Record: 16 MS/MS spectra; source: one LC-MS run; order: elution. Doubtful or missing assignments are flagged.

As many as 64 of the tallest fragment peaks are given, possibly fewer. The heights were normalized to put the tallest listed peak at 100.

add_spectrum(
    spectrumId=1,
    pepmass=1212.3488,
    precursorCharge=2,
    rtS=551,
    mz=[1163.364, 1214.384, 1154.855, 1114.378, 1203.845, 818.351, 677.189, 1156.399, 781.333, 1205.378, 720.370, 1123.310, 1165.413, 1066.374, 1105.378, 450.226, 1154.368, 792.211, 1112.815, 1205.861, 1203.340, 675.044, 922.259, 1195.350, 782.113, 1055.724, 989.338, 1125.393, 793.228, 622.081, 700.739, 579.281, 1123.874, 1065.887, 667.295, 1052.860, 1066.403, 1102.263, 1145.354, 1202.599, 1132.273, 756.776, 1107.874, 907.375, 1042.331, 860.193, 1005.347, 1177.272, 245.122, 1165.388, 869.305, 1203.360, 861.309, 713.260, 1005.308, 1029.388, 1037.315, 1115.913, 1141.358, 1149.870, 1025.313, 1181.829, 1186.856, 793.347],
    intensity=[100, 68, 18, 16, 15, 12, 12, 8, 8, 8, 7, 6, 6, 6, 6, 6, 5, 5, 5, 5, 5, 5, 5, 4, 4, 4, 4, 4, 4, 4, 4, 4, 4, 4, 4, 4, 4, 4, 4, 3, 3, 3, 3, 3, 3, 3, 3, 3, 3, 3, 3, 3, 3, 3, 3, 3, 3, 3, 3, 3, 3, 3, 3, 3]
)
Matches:
  AEGHS(ph)DDESDS(ph)EGS(ph)DSESTSR	0.40
  AEGHS(ph)DDESDS(ph)EGSDS(ph)ESTSR	0.05
  AEGHS(ph)DDES(ph)DSEGS(ph)DSESTSR	0.05
The peaks do not settle the modification site.
Peaks accounted for (first sequence):
mz,ion
245.122,y2-NH3
450.226,y4
579.281,y5
677.189,b6
781.333,y7
792.211,b7
907.375,y9-H3PO4
1005.347,y9
1123.310,b10
1163.364,p-H3PO4++
1203.360,p-H2O++
1203.845,p-NH3++

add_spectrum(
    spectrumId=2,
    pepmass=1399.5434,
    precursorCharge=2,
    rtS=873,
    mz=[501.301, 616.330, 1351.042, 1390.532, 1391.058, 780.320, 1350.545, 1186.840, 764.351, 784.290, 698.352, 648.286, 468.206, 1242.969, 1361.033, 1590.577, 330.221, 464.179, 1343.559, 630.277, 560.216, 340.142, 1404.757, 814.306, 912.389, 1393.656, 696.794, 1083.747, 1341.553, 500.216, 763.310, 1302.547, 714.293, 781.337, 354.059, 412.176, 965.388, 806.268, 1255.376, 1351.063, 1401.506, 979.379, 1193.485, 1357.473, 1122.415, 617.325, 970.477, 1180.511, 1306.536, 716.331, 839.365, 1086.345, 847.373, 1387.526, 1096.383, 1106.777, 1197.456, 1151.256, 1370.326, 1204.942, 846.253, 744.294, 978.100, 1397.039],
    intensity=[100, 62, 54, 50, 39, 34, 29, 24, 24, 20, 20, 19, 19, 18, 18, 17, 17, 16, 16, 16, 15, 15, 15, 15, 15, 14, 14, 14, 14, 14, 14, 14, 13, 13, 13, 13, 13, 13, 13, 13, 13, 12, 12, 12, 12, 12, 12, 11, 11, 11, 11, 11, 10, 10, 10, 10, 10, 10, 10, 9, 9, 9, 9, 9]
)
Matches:
  EGQPS(ph)PADEKGNDSDGEGESDDPEKK isolated at M+1	0.20
  EGQPS(ph)PADEKGN(deam)DSDGEGESDDPEKK	0.05
  EGQPSPADEKGNDS(ph)DGEGESDDPEKK isolated at M+1	0.05
Peaks accounted for (first sequence):
mz,ion
412.176,b4
501.301,y4
616.330,y5
696.794,y13++
1193.485,y22++
1387.526,b13-H2O
1390.532,p-NH3++
1590.577,b15-NH3

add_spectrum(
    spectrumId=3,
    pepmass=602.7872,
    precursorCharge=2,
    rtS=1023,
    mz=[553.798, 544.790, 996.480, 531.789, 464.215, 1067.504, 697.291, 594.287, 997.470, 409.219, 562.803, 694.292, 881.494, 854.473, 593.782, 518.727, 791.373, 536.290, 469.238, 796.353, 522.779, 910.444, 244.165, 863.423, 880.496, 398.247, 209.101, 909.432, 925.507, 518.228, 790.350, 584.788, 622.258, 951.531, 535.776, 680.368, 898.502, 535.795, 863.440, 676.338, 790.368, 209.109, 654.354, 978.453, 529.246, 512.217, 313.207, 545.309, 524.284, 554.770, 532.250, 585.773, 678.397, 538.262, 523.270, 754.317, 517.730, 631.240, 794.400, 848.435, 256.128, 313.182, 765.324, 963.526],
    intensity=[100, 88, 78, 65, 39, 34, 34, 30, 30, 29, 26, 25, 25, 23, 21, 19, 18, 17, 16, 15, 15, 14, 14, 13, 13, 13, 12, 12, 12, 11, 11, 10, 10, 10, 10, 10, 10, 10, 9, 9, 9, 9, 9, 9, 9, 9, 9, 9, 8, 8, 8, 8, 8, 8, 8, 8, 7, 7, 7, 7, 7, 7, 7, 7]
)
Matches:
  HASLVGQTS(ph)PK	0.95
Calculated mass: 1203.5649 Da | Share of listed intensity explained: 39% | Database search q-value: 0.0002 | Specificity: one end was not made by the enzyme
Peaks accounted for:
mz,ion
209.101,b2
244.165,y2
313.182,y3-H3PO4
409.219,b4
512.217,y4
553.798,p-H3PO4++
593.782,p-H2O++
594.287,p-NH3++
622.258,y5-H2O
676.338,b7-NH3
697.291,y6
794.400,b8
796.353,y7
863.440,b9-H3PO4
898.502,y9-H3PO4
909.432,y8
978.453,y9-H2O
996.480,y9
1067.504,y10

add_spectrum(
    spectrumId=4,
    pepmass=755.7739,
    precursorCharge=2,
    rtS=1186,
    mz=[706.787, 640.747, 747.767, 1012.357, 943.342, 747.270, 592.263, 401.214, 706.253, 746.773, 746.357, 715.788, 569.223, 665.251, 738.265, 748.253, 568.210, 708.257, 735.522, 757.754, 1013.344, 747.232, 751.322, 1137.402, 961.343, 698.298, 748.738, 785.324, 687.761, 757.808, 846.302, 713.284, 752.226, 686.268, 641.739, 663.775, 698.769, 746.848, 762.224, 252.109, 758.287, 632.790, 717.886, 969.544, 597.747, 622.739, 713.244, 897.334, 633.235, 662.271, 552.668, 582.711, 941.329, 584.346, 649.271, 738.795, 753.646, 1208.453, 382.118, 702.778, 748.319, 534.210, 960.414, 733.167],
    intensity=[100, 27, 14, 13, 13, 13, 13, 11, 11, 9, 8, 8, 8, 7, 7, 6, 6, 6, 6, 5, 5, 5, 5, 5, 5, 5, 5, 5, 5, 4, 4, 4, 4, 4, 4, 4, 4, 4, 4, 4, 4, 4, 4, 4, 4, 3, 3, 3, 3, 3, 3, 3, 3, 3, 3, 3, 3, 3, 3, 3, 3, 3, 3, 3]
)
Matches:
  DDYRDYDS(ph)PER	0.99
Calculated mass: 1509.5409 Da | Share of listed intensity explained: 49% | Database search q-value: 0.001 | Specificity: one end was not made by the enzyme
Peaks accounted for:
mz,ion
401.214,y3
568.210,y4
640.747,y9++
649.271,y10-H3PO4++
665.251,b5
706.787,p-H3PO4++
746.773,p-H2O++
747.270,p-NH3++
747.767,p-NH3++ isotope
748.319,y6-H3PO4
846.302,y6
943.342,b7
1012.357,b8-H3PO4

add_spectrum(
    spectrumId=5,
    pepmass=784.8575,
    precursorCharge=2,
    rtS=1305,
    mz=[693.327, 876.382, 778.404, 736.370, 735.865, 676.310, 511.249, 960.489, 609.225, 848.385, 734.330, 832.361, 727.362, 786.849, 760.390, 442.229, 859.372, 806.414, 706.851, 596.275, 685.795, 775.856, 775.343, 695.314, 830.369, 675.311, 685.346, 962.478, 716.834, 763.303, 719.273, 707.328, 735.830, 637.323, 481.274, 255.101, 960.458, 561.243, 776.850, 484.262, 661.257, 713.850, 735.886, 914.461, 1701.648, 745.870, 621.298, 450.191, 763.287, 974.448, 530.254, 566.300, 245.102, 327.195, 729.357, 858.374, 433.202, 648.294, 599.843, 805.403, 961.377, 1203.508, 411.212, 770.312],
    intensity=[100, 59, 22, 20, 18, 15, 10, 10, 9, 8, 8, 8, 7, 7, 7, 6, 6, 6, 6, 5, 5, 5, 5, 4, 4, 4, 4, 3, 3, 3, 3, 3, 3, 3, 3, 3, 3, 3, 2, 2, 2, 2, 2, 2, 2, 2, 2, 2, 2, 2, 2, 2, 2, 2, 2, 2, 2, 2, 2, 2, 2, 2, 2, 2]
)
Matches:
  TPKDS(ph)PGIPPSANAH	0.90
Calculated mass: 1567.7032 Da | Share of listed intensity explained: 71% | Specificity: one end was not made by the enzyme
Peaks accounted for:
mz,ion
327.195,b3
442.229,b4
511.249,b5-H3PO4
596.275,y6
609.225,b5
675.311,y7-H2O
676.310,y7-NH3
685.346,y14-H3PO4++
685.795,y13++
693.327,y7
707.328,b14++
734.330,y14++
735.865,p-H3PO4++
736.370,p-H3PO4++ isotope
763.303,b7
775.856,p-H2O++
778.404,b8-H3PO4
806.414,y8
848.385,a8
858.374,b8-H2O
876.382,b8
960.489,y10

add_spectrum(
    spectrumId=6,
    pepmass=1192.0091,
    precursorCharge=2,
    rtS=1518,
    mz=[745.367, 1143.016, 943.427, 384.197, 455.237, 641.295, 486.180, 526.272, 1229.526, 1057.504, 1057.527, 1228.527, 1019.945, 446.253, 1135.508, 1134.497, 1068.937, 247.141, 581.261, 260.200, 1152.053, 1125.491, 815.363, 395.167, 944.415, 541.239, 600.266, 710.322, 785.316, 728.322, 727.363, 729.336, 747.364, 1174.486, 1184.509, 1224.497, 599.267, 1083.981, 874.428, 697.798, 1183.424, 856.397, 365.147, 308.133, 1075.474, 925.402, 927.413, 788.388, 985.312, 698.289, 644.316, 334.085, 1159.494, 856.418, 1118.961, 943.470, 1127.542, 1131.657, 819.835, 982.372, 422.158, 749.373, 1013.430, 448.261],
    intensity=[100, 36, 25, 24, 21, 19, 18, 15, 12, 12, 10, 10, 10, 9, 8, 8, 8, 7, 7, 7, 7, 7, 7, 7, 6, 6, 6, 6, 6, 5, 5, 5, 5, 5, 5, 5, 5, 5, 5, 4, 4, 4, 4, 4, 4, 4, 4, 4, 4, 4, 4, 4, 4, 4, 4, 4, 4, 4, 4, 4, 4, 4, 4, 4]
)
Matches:
  FVHAADSSQSES(ph)PSQPSDADIK	0.98
Calculated mass: 2382.0013 Da | Share of listed intensity explained: 69% | Specificity: one end was not made by the enzyme
Peaks accounted for:
mz,ion
247.141,b2
260.200,y2
384.197,b3
395.167,HAAD internal
446.253,y4
455.237,b4
486.180,PSDAD internal
526.272,b5
599.267,PSDADI internal
641.295,b6
710.322,b7-H2O
727.363,y7-H2O
728.322,b7
745.367,y7
815.363,b8
819.835,b15++
856.397,y8-NH3
925.402,b9-H2O
943.427,b9
1013.430,b10-NH3
1019.945,y20-H3PO4++
1057.527,y10
1068.937,y20++
1118.961,b21++
1143.016,p-H3PO4++
1159.494,b11
1224.497,y11
1228.527,b12-H3PO4
1229.526,b12-H3PO4 isotope

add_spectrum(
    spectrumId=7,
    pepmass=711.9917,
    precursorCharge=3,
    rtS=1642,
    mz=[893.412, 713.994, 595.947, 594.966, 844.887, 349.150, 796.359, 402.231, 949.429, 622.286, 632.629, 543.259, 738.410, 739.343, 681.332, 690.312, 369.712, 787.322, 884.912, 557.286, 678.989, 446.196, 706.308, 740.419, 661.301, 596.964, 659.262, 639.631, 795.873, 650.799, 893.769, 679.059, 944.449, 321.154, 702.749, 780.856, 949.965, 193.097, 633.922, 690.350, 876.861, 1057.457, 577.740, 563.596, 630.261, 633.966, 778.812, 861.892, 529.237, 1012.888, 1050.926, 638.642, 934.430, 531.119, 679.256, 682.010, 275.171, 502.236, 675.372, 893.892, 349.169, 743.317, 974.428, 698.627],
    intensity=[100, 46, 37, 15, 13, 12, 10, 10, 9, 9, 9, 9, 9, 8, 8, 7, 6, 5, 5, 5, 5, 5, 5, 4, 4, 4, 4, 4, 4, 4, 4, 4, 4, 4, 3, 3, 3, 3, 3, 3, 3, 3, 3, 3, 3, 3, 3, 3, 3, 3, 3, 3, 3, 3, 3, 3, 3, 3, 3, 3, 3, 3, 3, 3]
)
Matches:
  GYQPPNPHPGPSS(ph)PPAAPASK	0.70
  GYQPPNPHPGPS(ph)SPPAAPASK	0.20
The peaks do not settle the modification site.
Peaks accounted for (first sequence):
mz,ion
193.097,a2
321.154,a3
349.150,b3
369.712,y8++
402.231,y4
446.196,b4
543.259,b5
595.947,y18+++
622.286,y13++
690.350,y15-H3PO4++
706.308,p-NH3+++
738.410,y8
739.343,y15++
787.322,b15-NH3++
796.359,y16++
844.887,y17++
884.912,y18-NH3++
893.412,y18++
974.428,y10-H2O

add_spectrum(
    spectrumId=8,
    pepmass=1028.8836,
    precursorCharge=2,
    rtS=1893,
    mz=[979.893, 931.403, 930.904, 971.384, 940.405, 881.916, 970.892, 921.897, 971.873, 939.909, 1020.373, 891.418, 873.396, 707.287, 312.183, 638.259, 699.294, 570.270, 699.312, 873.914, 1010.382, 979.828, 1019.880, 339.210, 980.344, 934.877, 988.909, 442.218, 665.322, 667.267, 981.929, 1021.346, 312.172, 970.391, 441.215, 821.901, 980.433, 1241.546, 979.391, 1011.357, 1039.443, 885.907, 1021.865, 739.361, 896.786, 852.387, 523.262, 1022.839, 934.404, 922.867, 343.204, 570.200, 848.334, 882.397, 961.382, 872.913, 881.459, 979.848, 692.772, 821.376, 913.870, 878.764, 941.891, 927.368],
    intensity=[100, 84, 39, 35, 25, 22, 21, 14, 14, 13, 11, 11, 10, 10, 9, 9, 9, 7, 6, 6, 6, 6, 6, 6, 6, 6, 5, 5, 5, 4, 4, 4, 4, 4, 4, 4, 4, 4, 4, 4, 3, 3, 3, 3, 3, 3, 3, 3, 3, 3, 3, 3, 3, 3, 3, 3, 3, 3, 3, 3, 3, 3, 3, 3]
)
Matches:
  RLS(ph)NSS(ph)LC(cam)S(ph)IEEEHR	0.40
  RLSNS(ph)S(ph)LC(cam)S(ph)IEEEHR	0.20
  RLS(ph)NS(ph)SLC(cam)S(ph)IEEEHR	0.20
The peaks do not settle the modification site.
Peaks accounted for (first sequence):
mz,ion
312.183,y2
339.210,b3-H3PO4
441.215,y3
570.270,y4
638.259,b5
699.312,y5
707.287,b6-H3PO4
961.382,y7-H2O
979.391,y7
979.893,p-H3PO4++
1019.880,p-H2O++
1020.373,p-NH3++

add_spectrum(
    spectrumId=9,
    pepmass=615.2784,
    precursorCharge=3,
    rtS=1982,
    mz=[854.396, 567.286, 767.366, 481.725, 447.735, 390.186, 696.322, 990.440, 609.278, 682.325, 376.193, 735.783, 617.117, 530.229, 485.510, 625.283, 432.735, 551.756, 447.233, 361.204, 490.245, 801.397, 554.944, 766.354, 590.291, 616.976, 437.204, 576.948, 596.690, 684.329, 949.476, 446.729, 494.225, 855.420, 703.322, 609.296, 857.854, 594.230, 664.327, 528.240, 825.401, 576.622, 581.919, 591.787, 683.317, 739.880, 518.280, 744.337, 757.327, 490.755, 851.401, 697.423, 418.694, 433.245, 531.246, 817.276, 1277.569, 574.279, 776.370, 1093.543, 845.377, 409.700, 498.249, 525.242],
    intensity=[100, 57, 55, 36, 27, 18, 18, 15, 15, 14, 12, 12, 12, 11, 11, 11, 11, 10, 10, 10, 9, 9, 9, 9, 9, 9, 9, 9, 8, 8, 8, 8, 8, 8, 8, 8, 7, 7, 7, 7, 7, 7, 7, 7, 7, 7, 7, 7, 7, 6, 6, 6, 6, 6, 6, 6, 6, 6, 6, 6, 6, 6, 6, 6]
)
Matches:
  GSGRPTGS(ph)PLSAEFSGTR	0.80
Peaks accounted for:
mz,ion
418.694,y8-H2O++
446.729,b10-H3PO4++
490.245,b11-H3PO4++
530.229,b11-H2O++
567.286,y5
590.291,b13-H3PO4++
609.278,p-H2O+++
682.325,b8-H3PO4
696.322,y6
767.366,y7
801.397,y16-H3PO4++
854.396,y8
949.476,y9-H2O
990.440,b10

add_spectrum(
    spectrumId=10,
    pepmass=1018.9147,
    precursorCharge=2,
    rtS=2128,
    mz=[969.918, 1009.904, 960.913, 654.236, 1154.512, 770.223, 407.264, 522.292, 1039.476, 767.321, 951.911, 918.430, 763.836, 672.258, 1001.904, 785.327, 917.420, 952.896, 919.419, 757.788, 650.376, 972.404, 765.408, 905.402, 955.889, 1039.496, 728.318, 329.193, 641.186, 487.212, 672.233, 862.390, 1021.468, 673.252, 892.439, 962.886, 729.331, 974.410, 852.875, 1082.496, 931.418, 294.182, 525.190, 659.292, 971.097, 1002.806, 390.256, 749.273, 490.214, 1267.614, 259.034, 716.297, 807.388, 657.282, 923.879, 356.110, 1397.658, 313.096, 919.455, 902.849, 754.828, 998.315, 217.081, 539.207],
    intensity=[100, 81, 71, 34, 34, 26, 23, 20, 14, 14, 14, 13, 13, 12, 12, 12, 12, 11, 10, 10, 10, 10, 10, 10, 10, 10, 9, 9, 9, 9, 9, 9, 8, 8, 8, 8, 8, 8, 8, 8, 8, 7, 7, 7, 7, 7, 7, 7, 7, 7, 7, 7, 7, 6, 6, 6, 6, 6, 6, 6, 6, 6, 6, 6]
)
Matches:
  ESQS(ph)EEIDC(cam)NDKDLFK	0.85
  ES(ph)QSEEIDC(cam)NDKDLFK	0.10
The peaks do not settle the modification site.
Calculated mass: 2035.8082 Da | Share of listed intensity explained: 46% | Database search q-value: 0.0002 | Specificity: one end was not made by the enzyme
Peaks accounted for (first sequence):
mz,ion
217.081,b2
294.182,y2
407.264,y3
522.292,y4
641.186,b5
650.376,y5
672.258,b6-H3PO4
749.273,b12-H2O++
754.828,y12-NH3++
765.408,y6
770.223,b6
785.327,b7-H3PO4
905.402,y15-H3PO4++
969.918,p-H3PO4++
1009.904,p-H2O++
1021.468,y8-H2O
1039.496,y8
1154.512,y9
1267.614,y10

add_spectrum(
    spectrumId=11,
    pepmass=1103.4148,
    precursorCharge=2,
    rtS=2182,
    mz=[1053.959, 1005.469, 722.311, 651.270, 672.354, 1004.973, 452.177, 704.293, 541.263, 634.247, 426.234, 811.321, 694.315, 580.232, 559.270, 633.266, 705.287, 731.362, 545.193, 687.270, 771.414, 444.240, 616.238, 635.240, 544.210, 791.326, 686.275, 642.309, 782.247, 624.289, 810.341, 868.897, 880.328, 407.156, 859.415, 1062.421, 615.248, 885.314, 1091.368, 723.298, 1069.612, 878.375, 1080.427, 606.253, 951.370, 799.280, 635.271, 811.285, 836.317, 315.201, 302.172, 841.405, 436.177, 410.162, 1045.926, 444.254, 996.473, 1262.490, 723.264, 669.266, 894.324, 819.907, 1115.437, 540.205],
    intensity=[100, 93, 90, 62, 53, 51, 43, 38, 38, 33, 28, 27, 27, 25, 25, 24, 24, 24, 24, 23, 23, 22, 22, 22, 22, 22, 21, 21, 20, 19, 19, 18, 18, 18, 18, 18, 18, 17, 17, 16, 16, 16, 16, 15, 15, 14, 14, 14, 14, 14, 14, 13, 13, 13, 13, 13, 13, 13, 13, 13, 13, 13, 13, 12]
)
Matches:
  GGSYSQAASSNS(ph)AQGSDVS(ph)LTA isolated at M+1	0.40
  GGSYSQAASSNS(ph)AQGS(ph)DVSLTA isolated at M+1	0.15
  GGSYSQAASSNS(ph)AQGSDVSLT(ph)A isolated at M+1	0.10
  GGSYSQAAS(ph)SN(deam)SAQGS(ph)DVSLTA	0.10
Peaks accounted for (first sequence):
mz,ion
452.177,b5
580.232,b6
633.266,b7-H2O
634.247,b7-NH3
651.270,b7
694.315,a8
704.293,b8-H2O
705.287,b8-NH3
722.311,b8
731.362,y8-H3PO4
791.326,b9-H2O
811.321,y8-H2O
859.415,y9-H3PO4
878.375,b10-H2O

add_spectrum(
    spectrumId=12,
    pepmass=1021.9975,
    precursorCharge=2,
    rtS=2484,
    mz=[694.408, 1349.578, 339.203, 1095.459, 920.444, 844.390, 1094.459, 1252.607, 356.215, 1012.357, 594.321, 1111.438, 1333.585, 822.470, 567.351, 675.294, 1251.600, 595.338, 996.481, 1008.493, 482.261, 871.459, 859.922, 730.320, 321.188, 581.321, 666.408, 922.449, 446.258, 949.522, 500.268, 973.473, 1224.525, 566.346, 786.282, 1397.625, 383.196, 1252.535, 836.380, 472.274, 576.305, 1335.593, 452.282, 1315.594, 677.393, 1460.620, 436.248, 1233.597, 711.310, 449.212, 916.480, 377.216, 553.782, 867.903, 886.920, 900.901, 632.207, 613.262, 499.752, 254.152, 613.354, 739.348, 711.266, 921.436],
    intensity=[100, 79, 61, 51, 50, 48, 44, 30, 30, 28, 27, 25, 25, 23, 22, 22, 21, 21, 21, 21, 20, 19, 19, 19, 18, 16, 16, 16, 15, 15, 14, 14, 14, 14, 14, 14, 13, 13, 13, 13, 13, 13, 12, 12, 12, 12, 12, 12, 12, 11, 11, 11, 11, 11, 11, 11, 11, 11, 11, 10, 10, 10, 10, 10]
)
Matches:
  ILEPLQPGTPGTQGQS(ph)PSR	0.45
  ILEPLQPGTPGTQGQSPS(ph)R	0.40
The peaks do not settle the modification site.
Peaks accounted for (first sequence):
mz,ion
339.203,PLQ internal
356.215,b3
566.346,b5
594.321,PLQPGT internal
675.294,y13++
677.393,b6-NH3
694.408,b6
730.320,y14-H2O++
844.390,y16++
859.922,y17-H3PO4++
916.480,y18-H3PO4++
949.522,b9
996.481,y10-H3PO4
1094.459,y10
1095.459,y10 isotope
1251.600,y13-H3PO4
1252.535,y12
1252.607,y13-H3PO4 isotope
1349.578,y13
1460.620,y14-NH3

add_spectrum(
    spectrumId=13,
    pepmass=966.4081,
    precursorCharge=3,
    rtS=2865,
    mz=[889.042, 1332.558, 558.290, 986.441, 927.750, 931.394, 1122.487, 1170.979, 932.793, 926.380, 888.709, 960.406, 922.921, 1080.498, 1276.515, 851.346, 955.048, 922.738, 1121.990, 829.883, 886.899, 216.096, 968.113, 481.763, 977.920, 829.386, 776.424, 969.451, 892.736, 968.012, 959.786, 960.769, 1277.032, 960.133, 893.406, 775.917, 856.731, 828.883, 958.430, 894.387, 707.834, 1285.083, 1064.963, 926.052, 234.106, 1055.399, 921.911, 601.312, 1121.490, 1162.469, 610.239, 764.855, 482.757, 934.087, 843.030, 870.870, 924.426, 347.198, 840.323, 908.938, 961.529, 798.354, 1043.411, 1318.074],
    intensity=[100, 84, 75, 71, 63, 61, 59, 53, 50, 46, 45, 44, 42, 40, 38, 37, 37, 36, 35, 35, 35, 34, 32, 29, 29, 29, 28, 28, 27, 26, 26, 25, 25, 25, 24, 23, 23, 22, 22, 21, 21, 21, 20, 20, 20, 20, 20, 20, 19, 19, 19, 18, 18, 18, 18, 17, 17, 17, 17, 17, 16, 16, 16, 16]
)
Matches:
  FHINWEDNTEKLEDAESS(ph)NPNLQS	0.35
  FHINWEDNTEKLEDAES(ph)SNPNLQS	0.25
The peaks do not settle the modification site.
Peaks accounted for (first sequence):
mz,ion
216.096,y2-H2O
234.106,y2
347.198,y3
558.290,y5
707.834,b11++
828.883,b13++
829.386,b13++ isotope
829.883,b13++ 2nd isotope
870.870,y15++
921.911,b15++
926.380,y8
960.406,p-H2O+++
977.920,b16-NH3++
986.441,b16++
1055.399,y9
1121.490,b19-H3PO4++
1121.990,b19-H3PO4++ isotope
1122.487,b19-H3PO4++ 2nd isotope
1332.558,b22++

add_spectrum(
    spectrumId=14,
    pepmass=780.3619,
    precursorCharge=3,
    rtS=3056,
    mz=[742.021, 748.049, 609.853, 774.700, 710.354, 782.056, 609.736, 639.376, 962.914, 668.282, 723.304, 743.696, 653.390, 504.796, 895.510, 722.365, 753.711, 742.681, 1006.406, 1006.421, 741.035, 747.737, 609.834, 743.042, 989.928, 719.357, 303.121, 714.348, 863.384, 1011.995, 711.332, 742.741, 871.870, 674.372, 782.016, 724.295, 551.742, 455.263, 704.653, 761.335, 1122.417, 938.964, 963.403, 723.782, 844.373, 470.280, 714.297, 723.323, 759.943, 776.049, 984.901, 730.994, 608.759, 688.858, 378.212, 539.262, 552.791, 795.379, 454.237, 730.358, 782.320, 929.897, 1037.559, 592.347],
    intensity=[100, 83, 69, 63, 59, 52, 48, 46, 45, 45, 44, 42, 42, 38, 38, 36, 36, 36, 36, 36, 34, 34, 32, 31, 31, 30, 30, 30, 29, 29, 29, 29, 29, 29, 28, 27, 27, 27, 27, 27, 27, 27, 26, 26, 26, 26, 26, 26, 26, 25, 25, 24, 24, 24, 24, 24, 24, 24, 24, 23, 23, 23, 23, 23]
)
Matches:
  DPSRT(ph)PEEEPLNLEGLVAHR	0.35
  DPS(ph)RTPEEEPLNLEGLVAHR	0.25
The peaks do not settle the modification site.
Peaks accounted for (first sequence):
mz,ion
539.262,b5-H3PO4
609.736,b10++
609.853,y11++
674.372,y12++
714.297,b12-H2O++
723.304,b12++
774.700,p-NH3+++
795.379,b14-H3PO4++
844.373,b14++
1011.995,y17-NH3++

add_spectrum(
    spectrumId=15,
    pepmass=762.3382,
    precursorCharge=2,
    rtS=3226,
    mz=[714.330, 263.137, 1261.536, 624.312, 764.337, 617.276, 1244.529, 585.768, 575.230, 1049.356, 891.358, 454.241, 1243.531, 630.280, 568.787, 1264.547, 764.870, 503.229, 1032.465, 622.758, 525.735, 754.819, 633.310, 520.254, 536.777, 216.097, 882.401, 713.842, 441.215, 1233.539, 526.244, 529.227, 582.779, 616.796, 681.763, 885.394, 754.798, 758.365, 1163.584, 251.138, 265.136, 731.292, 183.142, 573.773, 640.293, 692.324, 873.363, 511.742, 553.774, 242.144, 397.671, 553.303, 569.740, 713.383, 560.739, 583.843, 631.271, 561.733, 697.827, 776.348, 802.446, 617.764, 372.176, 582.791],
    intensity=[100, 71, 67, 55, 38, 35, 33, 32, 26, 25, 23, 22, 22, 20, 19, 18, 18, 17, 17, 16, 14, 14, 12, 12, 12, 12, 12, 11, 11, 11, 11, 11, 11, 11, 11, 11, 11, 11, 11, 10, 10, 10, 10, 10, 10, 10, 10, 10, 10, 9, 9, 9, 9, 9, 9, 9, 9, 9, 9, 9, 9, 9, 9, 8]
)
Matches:
  ERPGLGS(ph)NPC(cam)IPF	0.50
Peaks accounted for:
mz,ion
263.137,y2
525.735,b10-H3PO4++
553.303,b5
622.758,b11-NH3++
631.271,b11++
633.310,y5
697.827,y12++
873.363,b8-H2O
891.358,b8
1163.584,b11-H3PO4
1233.539,a11
1243.531,b11-H2O
1244.529,b11-NH3
1261.536,b11

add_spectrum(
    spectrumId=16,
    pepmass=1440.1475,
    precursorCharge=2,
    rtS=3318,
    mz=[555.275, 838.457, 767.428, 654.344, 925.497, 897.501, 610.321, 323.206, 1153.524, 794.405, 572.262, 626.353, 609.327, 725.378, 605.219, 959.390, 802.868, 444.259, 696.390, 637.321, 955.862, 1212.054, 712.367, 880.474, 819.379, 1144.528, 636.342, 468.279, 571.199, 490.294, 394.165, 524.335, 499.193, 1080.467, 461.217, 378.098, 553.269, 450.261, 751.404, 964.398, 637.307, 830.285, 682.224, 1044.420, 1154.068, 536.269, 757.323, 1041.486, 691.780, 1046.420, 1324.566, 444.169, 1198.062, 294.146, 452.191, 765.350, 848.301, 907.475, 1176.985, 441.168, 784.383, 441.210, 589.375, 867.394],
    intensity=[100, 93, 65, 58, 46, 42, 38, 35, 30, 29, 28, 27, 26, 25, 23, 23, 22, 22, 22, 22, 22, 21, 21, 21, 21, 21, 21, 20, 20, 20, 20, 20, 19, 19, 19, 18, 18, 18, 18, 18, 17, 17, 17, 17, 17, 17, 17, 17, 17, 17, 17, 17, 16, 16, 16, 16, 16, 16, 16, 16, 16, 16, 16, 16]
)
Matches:
  TLENPVLASPPKEDEDGAS(ph)EENYVPV	0.35
Peaks accounted for:
mz,ion
323.206,PPK internal
468.279,PVLAS internal
555.275,b5
626.353,a6
637.321,b6-NH3
654.344,b6
767.428,b7
838.457,b8
897.501,a9
925.497,b9
1080.467,b20++
1324.566,b24-NH3++

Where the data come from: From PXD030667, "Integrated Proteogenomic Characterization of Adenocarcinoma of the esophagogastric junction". The sample was prepared from Homo sapiens. The peptides result from digestion with trypsin. Acquisition was done on autoflex.